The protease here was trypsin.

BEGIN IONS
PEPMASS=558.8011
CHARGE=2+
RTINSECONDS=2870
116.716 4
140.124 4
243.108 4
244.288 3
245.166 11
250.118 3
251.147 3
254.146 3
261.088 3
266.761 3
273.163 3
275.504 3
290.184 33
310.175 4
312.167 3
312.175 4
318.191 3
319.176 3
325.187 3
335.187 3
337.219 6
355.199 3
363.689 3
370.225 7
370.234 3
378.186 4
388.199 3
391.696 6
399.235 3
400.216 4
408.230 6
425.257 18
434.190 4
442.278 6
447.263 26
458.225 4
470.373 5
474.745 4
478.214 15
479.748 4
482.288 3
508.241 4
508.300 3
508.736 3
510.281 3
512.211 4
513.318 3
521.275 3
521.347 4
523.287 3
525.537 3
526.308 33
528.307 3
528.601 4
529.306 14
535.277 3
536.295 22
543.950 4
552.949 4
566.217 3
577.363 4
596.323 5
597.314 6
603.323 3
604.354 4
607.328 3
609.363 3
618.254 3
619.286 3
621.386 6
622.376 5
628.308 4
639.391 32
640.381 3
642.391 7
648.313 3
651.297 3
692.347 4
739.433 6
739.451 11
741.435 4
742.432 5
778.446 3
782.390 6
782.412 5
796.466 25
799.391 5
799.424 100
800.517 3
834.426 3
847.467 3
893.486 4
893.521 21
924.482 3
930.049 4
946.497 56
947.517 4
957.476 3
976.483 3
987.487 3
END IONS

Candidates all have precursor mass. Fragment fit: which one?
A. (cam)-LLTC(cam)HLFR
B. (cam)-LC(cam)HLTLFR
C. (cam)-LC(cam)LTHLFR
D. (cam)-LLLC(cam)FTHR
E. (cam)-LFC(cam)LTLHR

E fits best. Matched b and y fragment ions: 1 for A, 1 for B, 1 for C, 2 for D and 9 for E.

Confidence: 90%
What each peak is: y(2)+ = 312.18, y(3)+ = 425.26, y(4)+ = 526.31, y(5)+ = 639.39, y(6)+ = 799.42, y(6)++ = 400.22, y(7)+ = 946.50, b(3)+ = 478.21, b(5)+ = 692.35, y(3)-NH3+ = 408.23, y(4)-H2O+ = 508.30, y(5)-H2O+ = 621.39, y(5)-NH3+ = 622.38, y(6)-NH3+ = 782.39, y(6)-NH3++ = 391.70, b(7)-H2O+ = 924.48, a(2)+ = 290.18